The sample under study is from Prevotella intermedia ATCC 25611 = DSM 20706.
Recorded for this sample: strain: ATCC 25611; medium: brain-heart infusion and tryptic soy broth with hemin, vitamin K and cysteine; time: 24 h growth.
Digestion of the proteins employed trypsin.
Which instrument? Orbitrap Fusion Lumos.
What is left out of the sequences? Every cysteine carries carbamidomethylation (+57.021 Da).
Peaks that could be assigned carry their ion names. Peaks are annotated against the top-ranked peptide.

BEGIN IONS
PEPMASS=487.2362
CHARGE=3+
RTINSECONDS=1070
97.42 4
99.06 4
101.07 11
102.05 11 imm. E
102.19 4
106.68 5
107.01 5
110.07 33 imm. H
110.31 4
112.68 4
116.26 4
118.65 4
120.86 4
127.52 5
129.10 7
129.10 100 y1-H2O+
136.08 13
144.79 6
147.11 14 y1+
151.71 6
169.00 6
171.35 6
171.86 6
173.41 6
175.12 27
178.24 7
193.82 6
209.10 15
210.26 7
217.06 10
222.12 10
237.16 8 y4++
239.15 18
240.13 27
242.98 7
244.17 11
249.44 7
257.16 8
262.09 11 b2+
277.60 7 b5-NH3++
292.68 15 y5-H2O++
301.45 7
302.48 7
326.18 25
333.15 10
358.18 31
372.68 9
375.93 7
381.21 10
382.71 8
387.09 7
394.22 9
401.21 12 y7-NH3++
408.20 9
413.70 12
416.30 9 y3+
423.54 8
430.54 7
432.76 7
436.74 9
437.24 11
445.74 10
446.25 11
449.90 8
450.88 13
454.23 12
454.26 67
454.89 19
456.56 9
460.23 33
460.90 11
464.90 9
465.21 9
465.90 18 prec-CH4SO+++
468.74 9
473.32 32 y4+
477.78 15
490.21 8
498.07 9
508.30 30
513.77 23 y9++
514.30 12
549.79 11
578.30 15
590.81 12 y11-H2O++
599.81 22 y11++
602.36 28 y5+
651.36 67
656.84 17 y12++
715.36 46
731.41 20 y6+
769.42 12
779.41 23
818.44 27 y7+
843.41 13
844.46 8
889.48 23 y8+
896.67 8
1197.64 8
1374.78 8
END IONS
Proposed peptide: M(ox)NTAHASEEGIRK (0.99)
Formula: C58H98N20O22S; Matched intensity: 31%; Cleavages seen: 10 of 12; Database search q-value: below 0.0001